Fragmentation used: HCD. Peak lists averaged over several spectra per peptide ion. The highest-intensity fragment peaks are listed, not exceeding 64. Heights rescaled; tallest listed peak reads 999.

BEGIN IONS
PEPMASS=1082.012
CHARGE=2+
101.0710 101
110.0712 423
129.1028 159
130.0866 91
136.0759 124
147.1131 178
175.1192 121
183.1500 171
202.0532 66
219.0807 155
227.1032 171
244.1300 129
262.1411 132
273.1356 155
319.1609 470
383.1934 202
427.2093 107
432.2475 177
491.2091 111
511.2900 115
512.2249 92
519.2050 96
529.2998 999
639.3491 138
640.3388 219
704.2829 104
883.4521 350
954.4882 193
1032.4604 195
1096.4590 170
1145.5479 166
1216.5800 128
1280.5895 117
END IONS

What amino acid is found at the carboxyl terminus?
Lysine, K.

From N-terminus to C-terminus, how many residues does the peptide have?
Number of residues: 19.

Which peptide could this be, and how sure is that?
  AM[Oxidation]YHGQTYQIAPEQPLGDK (firm)

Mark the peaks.
147.11 is y1; 262.14 is y2; 319.16 is y3; 432.25 is y4; 529.30 is y5; 883.45 is y8; 954.49 is y9; 219.08 is b2; 519.21 is b4; 704.28 is b6; 1096.46 is b9; 1280.59 is b11; 129.10 is y1-H2O; 130.09 is y1-NH3; 244.13 is y2-H2O; 511.29 is y5-H2O; 639.35 is y6-H2O; 640.34 is y6-NH3; 512.22 is b5-CH4SO; 1032.46 is b9-CH4SO; 1145.55 is b10-CH4SO; 1216.58 is b11-CH4SO; 491.21 is a4; 227.10 is internal PE; 383.19 is internal PLGD; 101.07 is Imm-Q; 110.07 is Imm-H; 136.08 is Imm-Y

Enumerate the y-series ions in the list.
y1, y2, y3, y4, y5, y8 and y9.

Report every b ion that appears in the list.
b2, b4, b6, b9 and b11.